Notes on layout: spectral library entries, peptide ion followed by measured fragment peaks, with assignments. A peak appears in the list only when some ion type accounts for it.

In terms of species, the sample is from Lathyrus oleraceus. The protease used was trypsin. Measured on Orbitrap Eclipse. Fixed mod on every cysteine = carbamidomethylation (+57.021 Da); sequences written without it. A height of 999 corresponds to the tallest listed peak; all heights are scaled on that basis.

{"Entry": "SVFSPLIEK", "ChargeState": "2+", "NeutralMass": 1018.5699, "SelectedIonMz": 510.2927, "peak_list": {"84.044": [38, "imm E-18"],"84.081": [45, "imm K-17"],"86.096": [145, "imm L/I"],"102.055": [12, "imm E"],"120.081": [286, "imm F"],"129.102": [67, "y1-18"],"130.086": [33, "y1-17"],"147.113": [49, "y1"],"159.113": [999, "a2"],"183.149": [42, "int PL-28"],"187.108": [129, "b2"],"207.113": [57, "int FS-28"],"211.144": [71, "int PL"],"235.108": [43, "int FS"],"258.145": [48, "y2-18"],"276.156": [63, "y2"],"298.177": [39, "int SPL"],"300.192": [60, "y5^2"],"324.229": [52, "int PLI"],"334.178": [19, "b3"],"389.240": [126, "y3"],"411.260": [25, "int SPLI"],"445.245": [81, "int FSPL"],"453.271": [52, "int PLIE"],"502.324": [48, "y4"],"599.377": [329, "y5"],"668.400": [11, "y6-18"],"686.408": [159, "y6"],"815.463": [44, "y7-18"],"833.476": [456, "y7"]}}
Match probability: 0.99

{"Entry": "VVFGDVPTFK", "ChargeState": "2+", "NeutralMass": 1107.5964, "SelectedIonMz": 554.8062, "peak_list": {"84.081": [218, "imm K-17"],"120.081": [931, "imm F"],"129.102": [207, "y1-18"],"147.113": [62, "y1"],"171.113": [119, "int PT-28"],"171.149": [999, "a2"],"181.097": [109, "int PT-18"],"199.108": [132, "int PT"],"199.144": [274, "b2"],"294.182": [87, "y2"],"320.125": [129, "int FGD"],"419.194": [45, "int VFGD"],"455.738": [39, "y8^2"],"474.272": [108, "y4-18"],"492.282": [763, "y4"],"591.351": [270, "y5"],"706.377": [82, "y6"],"763.399": [411, "y7"],"910.466": [834, "y8"],"1009.532": [42, "y9"]}}
Match probability: 0.99

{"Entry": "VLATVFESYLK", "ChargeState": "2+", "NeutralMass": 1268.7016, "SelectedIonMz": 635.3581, "peak_list": {"120.081": [224, "imm F"],"129.102": [192, "y1-18"],"130.086": [55, "y1-17"],"136.075": [85, "imm Y"],"147.113": [69, "y1"],"173.129": [47, "int TV-28"],"185.165": [909, "a2"],"201.123": [44, "int TV"],"213.160": [496, "b2"],"260.197": [76, "y2"],"277.119": [45, "int FE"],"284.198": [87, "b3"],"367.236": [132, "b4-18"],"376.189": [85, "int VFE"],"385.244": [45, "b4"],"423.261": [80, "y3"],"466.306": [39, "b5-18"],"510.295": [186, "y4"],"520.278": [82, "y9-18^2"],"576.822": [58, "y10-18^2"],"639.337": [165, "y5"],"786.408": [603, "y6"],"885.475": [306, "y7"],"986.523": [420, "y8"],"1039.551": [120, "y9-18"],"1057.562": [999, "y9"],"1170.644": [91, "y10"]}}
Match probability: 0.99

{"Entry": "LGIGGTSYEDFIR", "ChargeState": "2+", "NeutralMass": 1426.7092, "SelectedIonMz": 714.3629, "peak_list": {"120.080": [26, "imm F"],"136.075": [24, "imm Y"],"143.117": [106, "a2"],"171.112": [87, "b2"],"175.118": [70, "y1"],"228.134": [44, "int GIG"],"285.155": [37, "int GIGG"],"288.203": [23, "y2"],"313.224": [24, "a4"],"341.219": [25, "b4"],"435.271": [124, "y3"],"481.280": [20, "b6-18"],"506.739": [31, "y8-18^2"],"535.251": [23, "y9-18^2"],"550.300": [89, "y4"],"563.762": [99, "y10-18^2"],"620.303": [40, "y11-18^2"],"629.308": [31, "y11^2"],"648.816": [55, "y12-18^2"],"679.341": [143, "y5"],"705.359": [86, "p-18^2"],"842.404": [206, "y6"],"929.436": [322, "y7"],"1030.484": [167, "y8"],"1069.493": [48, "y9-18"],"1087.504": [310, "y9"],"1126.517": [137, "y10-18"],"1144.527": [999, "y10"],"1257.618": [27, "y11"],"1314.629": [71, "y12"]}}
Match probability: 0.99